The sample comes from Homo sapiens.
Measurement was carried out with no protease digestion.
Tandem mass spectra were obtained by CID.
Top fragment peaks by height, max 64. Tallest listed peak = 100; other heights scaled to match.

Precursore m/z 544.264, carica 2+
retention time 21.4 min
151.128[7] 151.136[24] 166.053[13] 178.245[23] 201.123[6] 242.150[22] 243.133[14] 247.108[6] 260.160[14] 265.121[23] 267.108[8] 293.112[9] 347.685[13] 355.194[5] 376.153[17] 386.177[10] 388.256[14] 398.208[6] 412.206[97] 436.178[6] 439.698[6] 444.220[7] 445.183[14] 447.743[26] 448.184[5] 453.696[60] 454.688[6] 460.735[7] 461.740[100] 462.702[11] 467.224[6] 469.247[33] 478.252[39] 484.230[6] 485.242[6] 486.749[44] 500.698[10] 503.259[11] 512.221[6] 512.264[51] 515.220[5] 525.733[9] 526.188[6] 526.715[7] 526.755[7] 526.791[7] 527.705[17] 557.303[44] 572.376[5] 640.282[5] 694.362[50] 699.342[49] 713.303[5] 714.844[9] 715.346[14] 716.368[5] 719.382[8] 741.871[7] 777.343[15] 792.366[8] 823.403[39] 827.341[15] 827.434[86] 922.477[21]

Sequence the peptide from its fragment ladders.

Precursor neutral mass is 1086.513 Da (m/z 544.264, charge state 2+).

y ions read from the C-terminal end; the starting point is water plus a proton (19.018):
y1 166.053: +147.035 = M(+15.99)
y2 265.121: +99.068 = V
y? 715.346: +450.225 = an unassigned stretch
The whole peptide (MH+) lies 372.17 above the last y ion, matching maybe W + W

The b series goes from the N-terminus, and its starting value is a proton (1.007):
b? 444.220: +443.213 = an unassigned stretch
b? 557.303: +113.083 = L/I
b? 694.362: +137.059 = H
b? 823.403: +129.041 = E
b? 922.477: +99.074 = V
Last b ion to whole peptide (MH+, less water): 147.03 = M(+15.99)

Joining the ladders at b 444.220 and y 715.346: 71.04 = A

Partial sequence: <372.17>ALHEVM[+15.9949]. Read L as L or I.

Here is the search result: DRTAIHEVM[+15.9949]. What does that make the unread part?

Gap 372.17 -> DRT (372.176)
Calculated mass 1086.513 Da; observed 1086.513 Da.

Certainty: 99%
Fragment ions: 166.05 y1 +M[+15.9949], 265.12 y2 +V, 715.35 y6, 486.75 y8(2+) +RT, 444.22 b4, 557.30 b5 +I, 694.36 b6 +H, 347.69 b6(2+), 823.40 b7 +E, 412.21 b7(2+), 922.48 b8 +V, 461.74 b8(2+), 201.12 y2-CH4SO, 376.15 y3-H2O, 467.22 y4-CH4SO, 512.26 precursor-CH4SO(2+)